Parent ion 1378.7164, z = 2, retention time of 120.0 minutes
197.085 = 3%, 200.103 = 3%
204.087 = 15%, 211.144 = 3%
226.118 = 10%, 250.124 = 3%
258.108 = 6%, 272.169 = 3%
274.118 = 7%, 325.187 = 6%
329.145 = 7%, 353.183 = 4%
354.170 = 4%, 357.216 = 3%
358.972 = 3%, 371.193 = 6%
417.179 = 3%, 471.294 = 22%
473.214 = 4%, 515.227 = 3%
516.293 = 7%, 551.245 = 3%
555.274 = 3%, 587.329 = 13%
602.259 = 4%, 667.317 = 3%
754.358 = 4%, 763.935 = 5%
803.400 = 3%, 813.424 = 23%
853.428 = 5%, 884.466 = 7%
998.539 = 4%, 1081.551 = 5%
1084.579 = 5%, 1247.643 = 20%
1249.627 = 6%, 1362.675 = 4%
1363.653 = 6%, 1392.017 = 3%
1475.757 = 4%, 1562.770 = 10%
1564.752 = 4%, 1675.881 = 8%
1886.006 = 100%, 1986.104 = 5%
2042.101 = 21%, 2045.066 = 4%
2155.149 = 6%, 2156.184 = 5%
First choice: SWAQELGVPILSIDYSLAPEAPFPR
Chance of being right: 99%
PTMs: none; Elemental formula: C129H194N30O37; Theoretical neutral mass: 2755.4221 Da; Precursor error: -1.4 ppm; Backbone bonds with an ion: 16 of 24; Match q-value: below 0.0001; Measured neutral mass: 2755.418 Da
Annotation:
200.103  internal AQ
211.144  internal PI
258.108  internal QE
272.169  y2
274.118  b2
329.145  internal AQE
353.183  internal QEL-18
371.193  internal QEL
473.214  b4
515.227  internal WAQE
516.293  y4
587.329  y5
602.259  b5
754.358  b7-18
813.424  y7
853.428  b8-18
884.466  y8
1081.551  b10
1084.579  y10
1247.643  y11
1362.675  y12
1475.757  y13
1562.770  y14
1675.881  y15
1886.006  y17
2042.101  y19
2155.149  y20

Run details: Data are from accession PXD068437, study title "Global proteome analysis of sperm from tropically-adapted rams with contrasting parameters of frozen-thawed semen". The biological source of the sample is Ovis aries. Experimental condition: strain: hair sheep. Protease used: trypsin. Mass spectrometer used: Q Exactive Plus.